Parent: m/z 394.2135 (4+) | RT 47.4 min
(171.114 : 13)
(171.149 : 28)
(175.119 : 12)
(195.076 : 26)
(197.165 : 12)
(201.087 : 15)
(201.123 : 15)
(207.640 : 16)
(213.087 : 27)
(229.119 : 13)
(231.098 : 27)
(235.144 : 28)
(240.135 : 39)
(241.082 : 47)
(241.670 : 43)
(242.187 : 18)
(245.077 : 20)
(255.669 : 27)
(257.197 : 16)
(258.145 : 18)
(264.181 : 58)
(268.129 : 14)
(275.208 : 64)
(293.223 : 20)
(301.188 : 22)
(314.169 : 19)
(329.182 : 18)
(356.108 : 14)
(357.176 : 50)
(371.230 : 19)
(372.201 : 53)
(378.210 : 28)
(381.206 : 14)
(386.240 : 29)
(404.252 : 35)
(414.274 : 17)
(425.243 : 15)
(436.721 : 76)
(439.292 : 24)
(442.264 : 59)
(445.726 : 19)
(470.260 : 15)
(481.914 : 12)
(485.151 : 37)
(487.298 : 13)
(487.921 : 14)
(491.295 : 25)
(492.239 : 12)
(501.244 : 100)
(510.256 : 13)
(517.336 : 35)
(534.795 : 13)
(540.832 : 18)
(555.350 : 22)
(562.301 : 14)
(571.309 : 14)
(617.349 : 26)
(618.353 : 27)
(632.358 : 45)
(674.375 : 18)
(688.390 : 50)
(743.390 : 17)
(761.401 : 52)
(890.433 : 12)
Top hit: LKEALEEEDLEKK, 0.99
PTMs: none; Molecular formula: C68H116N16O26; Calculated mass: 1572.8247 Da; Mass error: +0.1 ppm; Explained intensity: 51%; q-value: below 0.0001; Protein: Aspartate--tRNA(Asp/Asn) ligase (aspS, O67589); Species: Aquifex aeolicus; Stretches of unproven order: L1-K2
Fragment ions: 275.208 (y2), 404.252 (y3), 517.336 (y4), 632.358 (y5), 761.401 (y6), 381.206 (y6^2), 890.433 (y7), 445.726 (y7^2), 510.256 (y8^2), 242.187 (b2), 371.230 (b3), 442.264 (b4), 555.350 (b5), 257.197 (y2-H2O), 386.240 (y3-H2O), 743.390 (y6-H2O), 372.201 (y6-H2O^2), 436.721 (y7-H2O^2), 501.244 (y8-H2O^2), 425.243 (b4-NH3), 414.274 (a4), 201.087 (internal EA), 201.123 (internal DL-CO), 229.119 (internal DL), 240.135 (internal KE-H2O), 245.077 (internal ED), 258.145 (internal KE), 314.169 (internal EAL), 329.182 (internal KEA)

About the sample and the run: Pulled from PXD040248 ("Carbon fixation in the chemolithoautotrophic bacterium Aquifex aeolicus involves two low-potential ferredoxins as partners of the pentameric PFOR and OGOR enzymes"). The specimen is from Aquifex aeolicus. Shotgun proteomic profiling of the chemolithoautotrophic hyperthermophile Aquifex aeolicus grown on hydrogen, thiosulfate and CO2, to check which carbon fixation enzymes (reverse TCA cycle, putative Wood-Ljungdahl-like pathway) are produced. These two runs are duplicate total-protein extracts prepared with the S-Trap method; there is no experimental contrast. Experimental condition: strain: VF5; material: cells; medium: SME mineral medium with H2/CO2 and thiosulfate; time: late exponential phase; extract: soluble fraction. Peptides were generated by digestion with trypsin. Acquisition: HCD on Q Exactive.